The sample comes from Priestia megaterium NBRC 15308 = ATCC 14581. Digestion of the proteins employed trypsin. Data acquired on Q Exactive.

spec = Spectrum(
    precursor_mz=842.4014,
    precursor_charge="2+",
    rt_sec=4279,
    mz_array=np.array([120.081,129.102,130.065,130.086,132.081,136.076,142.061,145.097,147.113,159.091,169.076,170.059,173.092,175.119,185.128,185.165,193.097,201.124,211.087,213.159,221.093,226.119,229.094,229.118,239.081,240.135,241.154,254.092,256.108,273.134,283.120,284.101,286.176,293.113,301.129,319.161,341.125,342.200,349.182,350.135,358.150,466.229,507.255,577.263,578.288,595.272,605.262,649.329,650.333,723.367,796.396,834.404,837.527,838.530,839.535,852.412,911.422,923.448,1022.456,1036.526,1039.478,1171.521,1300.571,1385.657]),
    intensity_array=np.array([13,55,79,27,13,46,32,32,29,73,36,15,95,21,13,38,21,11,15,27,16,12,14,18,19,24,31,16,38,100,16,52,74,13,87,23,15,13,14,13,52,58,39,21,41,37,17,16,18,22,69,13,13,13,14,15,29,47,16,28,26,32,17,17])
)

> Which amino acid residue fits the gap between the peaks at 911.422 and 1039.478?
The observed gap, 128.056, agrees with the residue mass of glutamine (Q), 128.059.

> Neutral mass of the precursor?
M = (m/z − 1.00728) × 2 = 1682.788 Da.

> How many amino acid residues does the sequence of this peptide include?
The peptide is 16 residues long.

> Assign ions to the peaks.
120.081 immonium F
145.097 a2
173.092 b2
175.119 y1
286.176 b3
342.200 internal LVE
349.182 y3
507.255 y5
578.288 y6
649.329 y7
796.396 y8
911.422 y9
1022.456 y10-NH3
1039.478 y10

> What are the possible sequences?
TALVEMQDFAAGTSSR
Confidence in the match: high, 99%

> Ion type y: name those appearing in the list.
y1, y3, y5, y6, y7, y8, y9 and y10.

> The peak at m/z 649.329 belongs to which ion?
The ion y7 gives the peak at m/z 649.329; it corresponds to the last 7 residues (AAGTSSR), charge 1+.